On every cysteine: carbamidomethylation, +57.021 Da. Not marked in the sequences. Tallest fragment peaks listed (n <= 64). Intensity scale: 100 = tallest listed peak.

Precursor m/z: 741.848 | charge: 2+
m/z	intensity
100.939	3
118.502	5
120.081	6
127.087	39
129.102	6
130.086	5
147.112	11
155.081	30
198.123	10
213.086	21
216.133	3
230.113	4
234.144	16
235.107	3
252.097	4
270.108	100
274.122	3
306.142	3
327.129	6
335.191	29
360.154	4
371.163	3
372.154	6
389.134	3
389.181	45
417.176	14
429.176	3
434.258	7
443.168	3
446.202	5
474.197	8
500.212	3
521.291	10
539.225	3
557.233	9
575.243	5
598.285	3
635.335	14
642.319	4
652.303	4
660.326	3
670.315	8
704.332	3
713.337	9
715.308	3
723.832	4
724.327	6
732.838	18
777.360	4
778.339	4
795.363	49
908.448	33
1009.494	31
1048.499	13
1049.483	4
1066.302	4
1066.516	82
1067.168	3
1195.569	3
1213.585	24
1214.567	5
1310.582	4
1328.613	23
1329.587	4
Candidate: GPDFGTICNSVTSK
Confidence: 0.99
Modified residues: only the fixed ones
Formula: C62H99N17O23S
Calculated mass: 1481.6820 Da
Matched intensity: 88%
Cleavages seen: 13 of 13
From protein: Triosephosphate isomerase (AXG93_1154s1870, A0A176WT02)
Residues: 327-340
Precursor neutral mass: 1481.681 Da
Assigned peaks:
- y1, 147.112
- y2, 234.144
- y3, 335.191
- y4, 434.258
- y5, 521.291
- y6, 635.335
- y7, 795.363
- y8, 908.448
- y9, 1009.494
- y10, 1066.516
- y11, 1213.585
- y12, 1328.613
- y13(2+), 713.337
- b2, 155.081
- b3, 270.108
- b4, 417.176
- b5, 474.197
- b6, 575.243
- y1-H2O, 129.102
- y1-NH3, 130.086
- y2-H2O, 216.133
- y7-H2O, 777.360
- y7-NH3, 778.339
- y7-H2O(2+), 389.181
- y10-H2O, 1048.499
- y10-NH3, 1049.483
- y11-H2O, 1195.569
- y11-H2O(2+), 598.285
- y13-H2O(2+), 704.332
- b3-H2O, 252.097
- b6-H2O, 557.233
- b7-H2O, 670.315
- a2, 127.087
- a5, 446.202
- precursor-H2O(2+), 732.838
- int. PD, 213.086
- int. IC, 274.122
- int. FGT, 306.142
- int. PDF, 360.154
- Imm-F, 120.081

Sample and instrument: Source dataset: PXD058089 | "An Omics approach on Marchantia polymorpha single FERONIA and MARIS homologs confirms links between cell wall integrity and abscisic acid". Organism of origin: Marchantia polymorpha. Conditions of this sample: run type: fraction series; material: thallus with rhizoids; pooled conditions: Tak-1, Tak-2, Mpfer-1, Mpmri-1; extract: strong cation exchange fractionation; fraction: SCX fraction 5. Proteolytic enzyme: trypsin. Which instrument and fragmentation? Q Exactive Plus and HCD.